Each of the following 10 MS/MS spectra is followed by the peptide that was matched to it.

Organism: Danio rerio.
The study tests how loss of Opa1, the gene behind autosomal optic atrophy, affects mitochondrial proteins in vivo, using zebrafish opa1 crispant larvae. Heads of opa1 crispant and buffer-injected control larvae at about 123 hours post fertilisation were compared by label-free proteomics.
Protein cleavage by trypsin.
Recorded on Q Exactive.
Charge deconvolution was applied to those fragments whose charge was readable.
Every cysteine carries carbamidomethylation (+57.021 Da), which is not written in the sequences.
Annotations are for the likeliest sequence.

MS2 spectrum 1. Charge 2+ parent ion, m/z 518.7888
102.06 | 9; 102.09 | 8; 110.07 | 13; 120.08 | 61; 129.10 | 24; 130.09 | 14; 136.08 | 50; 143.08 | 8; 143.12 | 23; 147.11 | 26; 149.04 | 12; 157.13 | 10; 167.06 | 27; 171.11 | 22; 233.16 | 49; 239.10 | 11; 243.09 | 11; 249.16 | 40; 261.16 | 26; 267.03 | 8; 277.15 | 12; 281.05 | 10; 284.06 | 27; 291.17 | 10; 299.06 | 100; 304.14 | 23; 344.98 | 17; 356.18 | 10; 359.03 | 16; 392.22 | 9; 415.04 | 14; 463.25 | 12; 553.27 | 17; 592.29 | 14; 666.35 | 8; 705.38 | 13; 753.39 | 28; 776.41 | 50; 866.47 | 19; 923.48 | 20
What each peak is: {"immonium E": 102.06, "immonium F": 120.08, "y(1)-H2O": 129.10, "y(1)-NH3": 130.09, "y(1)": 147.11, "a(2)": 233.16, "b(2)": 261.16, "y(3)": 291.17, "y(4)": 392.22, "y(5)": 463.25, "y(6)": 592.29, "y(7)": 705.38, "y(8)": 776.41, "y(9)": 923.48}
Potential peptides:
- IFALEATSGK (0.99)
Taxon: Danio rerio
Precursor neutral mass: 1035.563 Da

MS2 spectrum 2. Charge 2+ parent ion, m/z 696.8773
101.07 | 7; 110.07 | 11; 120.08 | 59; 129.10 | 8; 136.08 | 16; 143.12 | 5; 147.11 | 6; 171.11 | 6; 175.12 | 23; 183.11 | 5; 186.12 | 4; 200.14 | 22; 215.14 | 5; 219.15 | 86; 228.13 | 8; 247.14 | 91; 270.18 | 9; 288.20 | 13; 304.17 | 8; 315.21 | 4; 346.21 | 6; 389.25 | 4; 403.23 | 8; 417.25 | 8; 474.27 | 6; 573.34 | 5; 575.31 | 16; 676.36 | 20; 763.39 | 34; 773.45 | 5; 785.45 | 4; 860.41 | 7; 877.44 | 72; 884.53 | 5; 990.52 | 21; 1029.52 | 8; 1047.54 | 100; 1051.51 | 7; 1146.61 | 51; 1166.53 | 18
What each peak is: {"immonium F": 120.08, "internal GL-CO": 143.12, "internal GL": 171.11, "y(1)": 175.12, "internal LN-CO": 200.14, "a(2)": 219.15, "internal LN": 228.13, "b(2)": 247.14, "internal VGL": 270.18, "y(2)": 288.20, "internal FVG": 304.17, "b(3)": 346.21, "b(4)": 403.23, "internal FVGL": 417.25, "y(5)": 575.31, "y(6)": 676.36, "y(7)": 763.39, "y(8)-NH3": 860.41, "y(8)": 877.44, "y(9)": 990.52, "y(10)-H2O": 1029.52, "y(10)": 1047.54, "y(11)": 1146.61}
Potential peptides:
- VFVGLNSTGTELR (0.99)
Taxon: Danio rerio
Precursor neutral mass: 1391.740 Da

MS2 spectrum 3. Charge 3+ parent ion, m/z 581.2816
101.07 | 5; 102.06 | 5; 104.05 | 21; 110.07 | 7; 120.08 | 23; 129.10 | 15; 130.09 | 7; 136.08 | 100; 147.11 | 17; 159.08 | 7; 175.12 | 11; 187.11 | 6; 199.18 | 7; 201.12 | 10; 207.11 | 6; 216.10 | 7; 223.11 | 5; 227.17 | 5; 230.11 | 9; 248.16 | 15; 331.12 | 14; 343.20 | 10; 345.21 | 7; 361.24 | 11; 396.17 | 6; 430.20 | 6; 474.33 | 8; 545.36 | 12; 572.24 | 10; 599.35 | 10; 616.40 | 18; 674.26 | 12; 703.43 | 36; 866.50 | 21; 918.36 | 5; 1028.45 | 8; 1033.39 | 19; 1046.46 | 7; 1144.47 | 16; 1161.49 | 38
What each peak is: {"immonium E": 102.06, "immonium M": 104.05, "y(1)-H2O": 129.10, "y(1)-NH3": 130.09, "immonium Y": 136.08, "y(1)": 147.11, "internal SA": 159.08, "internal LL-CO": 199.18, "b(2)": 216.10, "internal LL": 227.17, "internal SAA": 230.11, "y(2)": 248.16, "b(3)": 331.12, "internal SAAL": 343.20, "y(3)": 361.24, "b(4)": 430.20, "y(4)": 474.33, "y(5)": 545.36, "y(6)": 616.40, "b(6)": 674.26, "y(7)": 703.43, "y(8)": 866.50}
Potential peptides:
- TNDVEDMAYSAALLTK (0.99)
Taxon: Danio rerio
Precursor neutral mass: 1740.823 Da

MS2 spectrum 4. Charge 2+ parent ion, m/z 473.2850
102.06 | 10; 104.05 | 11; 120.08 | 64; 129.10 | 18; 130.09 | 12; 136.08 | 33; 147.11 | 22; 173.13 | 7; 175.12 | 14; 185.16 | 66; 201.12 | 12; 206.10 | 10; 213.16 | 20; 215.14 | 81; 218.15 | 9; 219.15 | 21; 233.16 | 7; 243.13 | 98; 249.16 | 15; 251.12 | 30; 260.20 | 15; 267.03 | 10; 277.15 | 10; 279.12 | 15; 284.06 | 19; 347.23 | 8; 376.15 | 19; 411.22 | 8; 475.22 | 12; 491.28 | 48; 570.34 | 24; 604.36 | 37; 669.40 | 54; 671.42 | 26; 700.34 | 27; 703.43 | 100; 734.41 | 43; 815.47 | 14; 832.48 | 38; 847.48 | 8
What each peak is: {"immonium E": 102.06, "y(1)-H2O": 129.10, "y(1)-NH3": 130.09, "y(1)": 147.11, "internal SL-CO": 173.13, "internal VL-CO": 185.16, "internal SL": 201.12, "internal VL": 213.16, "a(2)": 215.14, "b(2)": 243.13, "y(2)": 260.20, "y(3)": 347.23, "y(5)": 491.28, "y(6)": 604.36, "y(7)": 703.43, "y(8)": 832.48}
Potential peptides:
- IEVLGSSLK (0.99)
Taxon: Danio rerio
Precursor neutral mass: 944.555 Da

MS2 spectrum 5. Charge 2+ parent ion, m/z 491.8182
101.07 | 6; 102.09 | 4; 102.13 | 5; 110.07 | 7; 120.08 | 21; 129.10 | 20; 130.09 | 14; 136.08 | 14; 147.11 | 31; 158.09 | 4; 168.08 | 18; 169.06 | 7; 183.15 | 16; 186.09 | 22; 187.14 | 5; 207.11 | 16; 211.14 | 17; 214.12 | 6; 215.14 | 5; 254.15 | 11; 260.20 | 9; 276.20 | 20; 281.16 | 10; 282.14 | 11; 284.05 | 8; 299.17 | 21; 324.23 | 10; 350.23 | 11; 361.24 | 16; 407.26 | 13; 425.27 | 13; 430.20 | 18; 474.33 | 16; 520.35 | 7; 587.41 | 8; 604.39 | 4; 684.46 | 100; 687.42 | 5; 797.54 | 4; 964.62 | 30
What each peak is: {"a(1)": 101.07, "y(1)-H2O": 129.10, "y(1)-NH3": 130.09, "y(1)": 147.11, "a(2)": 158.09, "b(2)-H2O": 168.08, "b(2)-NH3": 169.06, "internal IP-CO": 183.15, "b(2)": 186.09, "internal IT-CO": 187.14, "internal IP": 211.14, "internal IT": 215.14, "y(2)": 260.20, "b(3)-H2O": 281.16, "b(3)-NH3": 282.14, "b(3)": 299.17, "internal IPI": 324.23, "y(3)": 361.24, "internal PIIT": 425.27, "y(4)": 474.33, "y(5)": 587.41, "b(6)-H2O": 604.39, "y(6)": 684.46}
Potential peptides:
- QGIPIITIK (0.99)
Taxon: Danio rerio
Precursor neutral mass: 981.622 Da

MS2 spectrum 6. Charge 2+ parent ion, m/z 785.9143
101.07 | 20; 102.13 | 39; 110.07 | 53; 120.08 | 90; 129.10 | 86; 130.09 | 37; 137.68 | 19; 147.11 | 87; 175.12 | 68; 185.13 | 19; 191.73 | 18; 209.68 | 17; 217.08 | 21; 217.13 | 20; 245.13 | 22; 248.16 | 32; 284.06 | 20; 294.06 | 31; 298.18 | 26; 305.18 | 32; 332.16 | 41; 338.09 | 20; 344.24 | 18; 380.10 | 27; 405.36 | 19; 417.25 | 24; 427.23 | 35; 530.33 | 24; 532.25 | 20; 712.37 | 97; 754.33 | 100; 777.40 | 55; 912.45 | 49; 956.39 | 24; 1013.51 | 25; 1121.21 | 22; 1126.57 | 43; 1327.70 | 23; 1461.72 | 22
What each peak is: {"immonium H": 110.07, "immonium F": 120.08, "y(1)-H2O": 129.10, "y(1)-NH3": 130.09, "y(1)": 147.11, "a(2)": 217.13, "b(2)": 245.13, "y(2)": 248.16, "internal PSL": 298.18, "y(3)": 305.18, "b(3)": 332.16, "b(4)-H2O": 427.23, "y(13)++": 712.37, "parent-NH3++": 777.40, "y(8)": 912.45, "y(9)": 1013.51, "y(10)": 1126.57}
Potential peptides:
- FPSLLTHNENLGTK (0.99)
Taxon: Danio rerio
Precursor neutral mass: 1569.814 Da

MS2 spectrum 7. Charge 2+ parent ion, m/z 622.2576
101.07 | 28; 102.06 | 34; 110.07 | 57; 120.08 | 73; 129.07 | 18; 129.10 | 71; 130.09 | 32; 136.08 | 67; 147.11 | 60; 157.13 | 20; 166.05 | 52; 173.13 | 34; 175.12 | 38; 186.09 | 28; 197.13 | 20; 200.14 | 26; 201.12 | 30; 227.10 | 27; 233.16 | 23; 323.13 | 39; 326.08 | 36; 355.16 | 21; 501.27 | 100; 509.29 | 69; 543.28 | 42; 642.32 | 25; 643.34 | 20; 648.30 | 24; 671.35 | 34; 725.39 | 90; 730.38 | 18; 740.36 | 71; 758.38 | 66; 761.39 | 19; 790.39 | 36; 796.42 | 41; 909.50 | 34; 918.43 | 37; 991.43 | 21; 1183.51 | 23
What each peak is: {"a(1)": 101.07, "immonium E": 102.06, "immonium F": 120.08, "y(1)": 166.05, "y(2)": 326.08, "b(5)": 642.32, "b(7)": 918.43}
Potential peptides:
- QRIDEFECM[+15.9949] (0.90)
Taxon: Danio rerio
Precursor neutral mass: 1242.501 Da

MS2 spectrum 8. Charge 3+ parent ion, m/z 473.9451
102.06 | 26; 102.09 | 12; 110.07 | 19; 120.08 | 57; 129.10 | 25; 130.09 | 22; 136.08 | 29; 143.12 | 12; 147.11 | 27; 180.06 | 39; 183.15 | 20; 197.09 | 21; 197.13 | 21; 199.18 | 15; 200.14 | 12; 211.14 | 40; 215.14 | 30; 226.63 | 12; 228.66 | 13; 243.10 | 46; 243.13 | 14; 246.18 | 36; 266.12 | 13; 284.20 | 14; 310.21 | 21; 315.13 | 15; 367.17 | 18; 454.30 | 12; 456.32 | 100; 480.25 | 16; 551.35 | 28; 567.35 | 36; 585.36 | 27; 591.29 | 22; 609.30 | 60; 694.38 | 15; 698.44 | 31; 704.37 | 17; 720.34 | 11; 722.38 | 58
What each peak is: {"immonium E": 102.06, "immonium H": 110.07, "y(1)-H2O": 129.10, "y(1)-NH3": 130.09, "y(1)": 147.11, "internal PL-CO": 183.15, "internal TL-H2O": 197.13, "internal PL": 211.14, "internal TL": 215.14, "y(4)++": 228.66, "internal LE": 243.13, "y(2)": 246.18, "b(3)": 266.12, "internal PLV": 310.21, "b(4)": 367.17, "y(4)": 456.32, "b(5)": 480.25, "y(5)-H2O": 567.35, "y(5)": 585.36, "b(6)-H2O": 591.29, "b(6)": 609.30, "a(7)": 694.38, "y(6)": 698.44, "b(7)-H2O": 704.37, "b(7)": 722.38}
Potential peptides:
- AGHTLELLEPLVK (0.99)
Precursor neutral mass: 1418.813 Da

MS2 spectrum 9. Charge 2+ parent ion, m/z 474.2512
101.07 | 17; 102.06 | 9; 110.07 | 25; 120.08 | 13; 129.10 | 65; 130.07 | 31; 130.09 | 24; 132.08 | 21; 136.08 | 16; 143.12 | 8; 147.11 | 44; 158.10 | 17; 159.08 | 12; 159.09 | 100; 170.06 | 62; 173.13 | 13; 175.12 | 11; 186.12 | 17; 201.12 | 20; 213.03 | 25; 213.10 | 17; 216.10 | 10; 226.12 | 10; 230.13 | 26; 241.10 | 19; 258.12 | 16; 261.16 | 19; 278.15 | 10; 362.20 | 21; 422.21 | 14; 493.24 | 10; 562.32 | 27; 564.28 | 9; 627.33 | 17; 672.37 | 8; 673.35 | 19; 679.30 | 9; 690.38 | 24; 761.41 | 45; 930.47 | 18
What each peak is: {"immonium Q": 101.07, "y(1)-H2O": 129.10, "y(1)-NH3": 130.09, "y(1)": 147.11, "immonium W": 159.09, "internal SL-CO": 173.13, "internal SL": 201.12, "internal QS": 216.10, "a(2)": 230.13, "b(2)": 258.12, "y(2)": 261.16, "y(3)": 362.20, "y(5)": 562.32, "y(6)-H2O": 672.37, "y(6)-NH3": 673.35, "y(6)": 690.38, "y(7)": 761.41}
Potential peptides:
- WAQSLTNK (0.99)
Taxon: Danio rerio
Precursor neutral mass: 946.488 Da

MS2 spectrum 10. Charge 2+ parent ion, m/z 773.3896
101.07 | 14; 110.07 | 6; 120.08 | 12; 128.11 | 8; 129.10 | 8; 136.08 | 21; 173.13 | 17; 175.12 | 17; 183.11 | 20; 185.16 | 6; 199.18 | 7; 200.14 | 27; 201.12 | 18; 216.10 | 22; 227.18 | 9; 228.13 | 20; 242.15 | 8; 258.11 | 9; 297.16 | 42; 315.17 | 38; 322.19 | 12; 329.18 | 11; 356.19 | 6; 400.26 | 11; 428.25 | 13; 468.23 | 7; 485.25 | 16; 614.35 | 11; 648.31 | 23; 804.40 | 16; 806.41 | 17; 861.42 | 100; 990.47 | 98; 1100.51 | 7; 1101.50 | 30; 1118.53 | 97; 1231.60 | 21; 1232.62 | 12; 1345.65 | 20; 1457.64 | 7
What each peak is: {"immonium Q": 101.07, "immonium F": 120.08, "immonium Y": 136.08, "a(2)": 173.13, "y(1)": 175.12, "b(2)-H2O": 183.11, "internal NL-CO": 200.14, "b(2)": 201.12, "internal TN": 216.10, "internal NL": 228.13, "internal LQ": 242.15, "internal QE": 258.11, "b(3)-H2O": 297.16, "b(3)": 315.17, "y(2)": 322.19, "internal TNL": 329.18, "internal NLQ": 356.19, "a(4)": 400.26, "b(4)": 428.25, "y(3)-NH3": 468.23, "y(3)": 485.25, "y(4)": 648.31, "y(6)": 804.40, "y(7)": 861.42, "y(8)": 990.47, "y(9)-H2O": 1100.51, "y(9)-NH3": 1101.50, "y(9)": 1118.53, "y(10)": 1231.60, "y(11)": 1345.65}
Potential peptides:
- VTNLQEGGVYYFR (0.99)
Taxon: Danio rerio
Precursor neutral mass: 1544.765 Da